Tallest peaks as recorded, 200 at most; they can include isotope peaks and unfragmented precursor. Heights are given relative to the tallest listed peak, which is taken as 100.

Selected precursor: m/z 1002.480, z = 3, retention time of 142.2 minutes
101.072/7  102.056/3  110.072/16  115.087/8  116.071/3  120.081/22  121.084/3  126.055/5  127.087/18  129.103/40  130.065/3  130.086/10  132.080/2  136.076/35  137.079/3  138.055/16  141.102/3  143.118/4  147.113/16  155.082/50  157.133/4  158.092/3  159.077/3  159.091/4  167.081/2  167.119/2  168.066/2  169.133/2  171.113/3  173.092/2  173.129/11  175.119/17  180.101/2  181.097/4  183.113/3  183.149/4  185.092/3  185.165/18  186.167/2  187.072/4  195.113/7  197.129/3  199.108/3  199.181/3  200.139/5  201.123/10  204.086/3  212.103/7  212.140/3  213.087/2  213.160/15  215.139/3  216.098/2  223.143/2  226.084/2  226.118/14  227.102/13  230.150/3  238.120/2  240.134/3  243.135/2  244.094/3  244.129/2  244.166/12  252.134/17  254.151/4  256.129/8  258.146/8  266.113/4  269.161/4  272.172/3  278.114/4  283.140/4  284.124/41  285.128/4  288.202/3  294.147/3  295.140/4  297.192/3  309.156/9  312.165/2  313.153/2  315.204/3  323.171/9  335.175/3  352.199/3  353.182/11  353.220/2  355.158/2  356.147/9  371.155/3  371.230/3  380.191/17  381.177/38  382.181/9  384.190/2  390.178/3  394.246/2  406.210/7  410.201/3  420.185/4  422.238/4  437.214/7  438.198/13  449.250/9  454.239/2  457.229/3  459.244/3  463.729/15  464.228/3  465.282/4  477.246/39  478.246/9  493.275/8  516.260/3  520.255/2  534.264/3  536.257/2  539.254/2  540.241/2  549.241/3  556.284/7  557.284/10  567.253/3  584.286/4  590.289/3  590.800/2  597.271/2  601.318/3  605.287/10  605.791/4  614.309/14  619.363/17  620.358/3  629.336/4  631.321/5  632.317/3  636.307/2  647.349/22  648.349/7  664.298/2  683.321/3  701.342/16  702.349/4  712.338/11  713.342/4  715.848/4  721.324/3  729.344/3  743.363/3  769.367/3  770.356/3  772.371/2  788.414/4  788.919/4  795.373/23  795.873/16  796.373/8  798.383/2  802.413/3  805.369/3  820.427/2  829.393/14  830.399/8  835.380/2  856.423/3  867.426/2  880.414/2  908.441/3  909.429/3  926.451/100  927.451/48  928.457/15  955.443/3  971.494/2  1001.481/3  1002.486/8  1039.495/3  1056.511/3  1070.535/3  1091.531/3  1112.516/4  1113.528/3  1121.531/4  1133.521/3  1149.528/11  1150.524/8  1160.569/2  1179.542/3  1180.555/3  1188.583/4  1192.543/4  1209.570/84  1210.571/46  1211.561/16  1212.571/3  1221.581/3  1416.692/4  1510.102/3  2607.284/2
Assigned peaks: 101.072 [immonium Q], 102.056 [immonium E], 120.081 [immonium F], 121.084 [immonium F isotope], 143.118 [a2], 158.092 [y1-17], 171.113 [b2], 175.119 [y1], 216.098 [int(GAS)], 226.118 [int(PGA)], 252.134 [int(PGP)], 272.172 [y2], 283.140 [int(GPQ)], 284.124 [int(Q(deam)GP)], 285.128 [int(Q(deam)GP) isotope], 309.156 [int(GPPG)], 312.165 [y3-17], 313.153 [int(PGAS)], 323.171 [int(PPGA)], 380.191 [int(PGPQ)], 381.177 [int(Q(deam)GPP)], 382.181 [int(Q(deam)GPP) isotope], 394.246 [a5], 406.210 [int(PGPPG)], 422.238 [b5], 437.214 [int(PGPQG)], 438.198 [int(PGEPG)], 463.729 [y10^2], 464.228 [y10^2 isotope], 477.246 [int(PGPPGA)], 478.246 [int(PGPPGA) isotope], 557.284 [y5], 584.286 [int(PGPQGF)], 605.287 [y13^2], 605.791 [y13^2 isotope], 614.309 [y6], 629.336 [b8-18], 647.349 [b8], 648.349 [b8 isotope], 701.342 [y7], 702.349 [y7 isotope], 772.371 [y8], 795.373 [y17^2], 795.873 [y17^2 isotope], 796.373 [y17^2 2nd isotope], 829.393 [y9], 830.399 [y9 isotope], 908.441 [y10-18], 909.429 [y10-17], 926.451 [y10], 927.451 [y10 isotope], 928.457 [y10 2nd isotope], 1112.516 [y12], 1113.528 [y12 isotope], 1192.543 [y13-17], 1209.570 [y13], 1210.571 [y13 isotope], 1416.692 [b16]
Rank 1: GLPGPPGAPGPQGFQ(deam)GPPGEPGEPGASGPMGPR, 0.50; alternatively GLPGPPGAPGPQ(deam)GFQGPPGEPGEPGASGPMGPR, 0.40
Too few site-determining ions to place the modification firmly.
Species: Homo sapiens; Neutral mass: 3004.418 Da

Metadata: Biological source: Homo sapiens. Sample conditions: material: primary fibroblasts; treatment: untreated control; extract: cytoplasmic fraction; method: LC-MS/MS data-dependent, Q Exactive, label-free. The digestion used trypsin. Fragmented using HCD.